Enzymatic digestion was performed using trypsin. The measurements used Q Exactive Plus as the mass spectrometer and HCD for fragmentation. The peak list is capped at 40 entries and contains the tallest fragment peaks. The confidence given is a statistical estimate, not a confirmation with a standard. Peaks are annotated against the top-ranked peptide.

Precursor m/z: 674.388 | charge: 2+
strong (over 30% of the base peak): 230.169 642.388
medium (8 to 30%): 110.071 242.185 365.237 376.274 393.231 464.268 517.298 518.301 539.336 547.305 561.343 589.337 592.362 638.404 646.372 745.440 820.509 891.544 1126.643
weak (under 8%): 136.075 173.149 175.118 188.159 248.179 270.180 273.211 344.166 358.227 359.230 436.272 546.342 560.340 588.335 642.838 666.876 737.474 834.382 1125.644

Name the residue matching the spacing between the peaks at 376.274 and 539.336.
Here the gap is 163.062, a match for tyrosine (Y) with its residue mass of 163.063.

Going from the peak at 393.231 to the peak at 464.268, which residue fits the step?
A difference of 71.037 is observed; it matches alanine (A), residue mass 71.037.

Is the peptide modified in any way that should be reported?
Yep: a TMT 6/10/11-plex tag on the N-terminus, oxidation on M3 and a TMT 6/10/11-plex tag on K7.

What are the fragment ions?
{"376.274": "y1 +K(+229.16)", "539.336": "y2 +Y", "638.404": "y3 +V", "737.474": "y4 +V", "393.231": "b1 +(+229.16)-Y", "464.268": "b2 +A", "820.509": "y5-64", "891.544": "y6-64", "547.305": "b3-64", "646.372": "b4-64", "745.440": "b5-64", "365.237": "a1", "436.272": "a2", "642.388": "prec-64^2+", "136.075": "immonium Y", "230.169": "tag ion"}

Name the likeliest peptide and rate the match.
(+229.16)-YAM(+15.99)VVYK(+229.16) (confidence 99%)

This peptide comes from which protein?
Non-SMC condensin I complex, subunit G (Ncapg, E9PWG6), residues 54 to 60.

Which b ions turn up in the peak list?
b1 and b2.